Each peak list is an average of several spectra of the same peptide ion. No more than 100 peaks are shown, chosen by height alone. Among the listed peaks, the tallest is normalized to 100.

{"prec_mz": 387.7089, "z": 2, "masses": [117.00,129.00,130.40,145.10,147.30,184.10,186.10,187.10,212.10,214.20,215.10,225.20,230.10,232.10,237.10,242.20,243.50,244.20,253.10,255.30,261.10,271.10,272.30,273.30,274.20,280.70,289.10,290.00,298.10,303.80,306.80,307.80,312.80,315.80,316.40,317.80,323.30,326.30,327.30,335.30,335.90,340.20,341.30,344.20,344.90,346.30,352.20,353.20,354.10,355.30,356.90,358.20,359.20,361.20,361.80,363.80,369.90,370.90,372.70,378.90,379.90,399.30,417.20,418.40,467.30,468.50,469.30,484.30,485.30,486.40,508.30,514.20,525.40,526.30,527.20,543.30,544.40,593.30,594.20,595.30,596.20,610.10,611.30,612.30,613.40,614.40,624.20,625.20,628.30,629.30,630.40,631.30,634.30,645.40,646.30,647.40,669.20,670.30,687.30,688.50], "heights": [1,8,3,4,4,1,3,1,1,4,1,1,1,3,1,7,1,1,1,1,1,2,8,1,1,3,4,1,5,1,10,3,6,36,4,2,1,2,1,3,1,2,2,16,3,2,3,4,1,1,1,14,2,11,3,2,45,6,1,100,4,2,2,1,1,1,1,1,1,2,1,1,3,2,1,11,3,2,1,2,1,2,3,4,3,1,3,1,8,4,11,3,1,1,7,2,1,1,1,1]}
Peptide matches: {"SGSGKPNK": 0.99}
Modified residues: none
Chemical formula: C31H55N11O12
Monoisotopic mass: 773.4032 Da
Intensity explained: 54%
Bond coverage: 6 of 7
Protein match: Large ribosomal subunit protein uL11 (rplK, P0A7J7)
Order taken from the database: P6-N7
Peaks accounted for: 129.00: y1-H2O | 145.10: b2 | 232.10: b3 | 289.10: b4 | 306.80: y6-H2O++ | 315.80: y6++ | 344.20: y7++ | 358.20: y3 | 359.20: y3 M+1 | 378.90: precursor-H2O++ | 417.20: b5 | 418.40: b5 M+1 | 543.30: y5 | 544.40: y5 M+1 | 611.30: b7-NH3 | 612.30: y6-H2O | 628.30: b7 | 629.30: b7 M+1 | 630.40: y6 | 631.30: y6 M+1

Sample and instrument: Sample from Escherichia coli. Peptides were fragmented with CID. Fragments were measured at unit resolution, so match them within 0.5 m/z.